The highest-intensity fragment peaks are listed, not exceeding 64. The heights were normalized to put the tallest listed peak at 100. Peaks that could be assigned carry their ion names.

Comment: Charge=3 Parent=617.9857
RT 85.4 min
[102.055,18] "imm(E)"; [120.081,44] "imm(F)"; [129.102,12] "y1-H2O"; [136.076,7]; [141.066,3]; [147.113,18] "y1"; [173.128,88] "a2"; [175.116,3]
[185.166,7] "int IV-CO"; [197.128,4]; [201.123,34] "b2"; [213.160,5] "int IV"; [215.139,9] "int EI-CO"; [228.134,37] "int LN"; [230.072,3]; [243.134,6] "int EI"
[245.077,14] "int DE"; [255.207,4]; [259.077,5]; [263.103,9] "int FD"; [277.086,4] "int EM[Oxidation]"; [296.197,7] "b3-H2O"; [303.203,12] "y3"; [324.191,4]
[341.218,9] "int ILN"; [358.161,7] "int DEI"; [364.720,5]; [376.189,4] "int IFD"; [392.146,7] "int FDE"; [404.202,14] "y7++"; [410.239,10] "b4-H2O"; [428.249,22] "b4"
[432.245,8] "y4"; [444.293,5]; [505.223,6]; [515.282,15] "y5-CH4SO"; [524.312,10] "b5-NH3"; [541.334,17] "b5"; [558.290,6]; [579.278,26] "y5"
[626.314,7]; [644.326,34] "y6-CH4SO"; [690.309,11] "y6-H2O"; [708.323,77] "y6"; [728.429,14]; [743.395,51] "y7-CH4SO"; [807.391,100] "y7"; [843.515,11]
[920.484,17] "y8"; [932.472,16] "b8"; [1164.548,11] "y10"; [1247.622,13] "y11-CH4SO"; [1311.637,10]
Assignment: SILNIFDEIVEM[Oxidation]EGVK
Conf.: 99%
Close rivals: none in contention
Elemental formula: C82H134N18O28S | Theoretical neutral mass: 1850.9336 Da | Error: +0.9 ppm | Bonds covered: 11 of 15 | Precursor neutral mass: 1850.935 Da

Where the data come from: Cleavage enzyme: trypsin.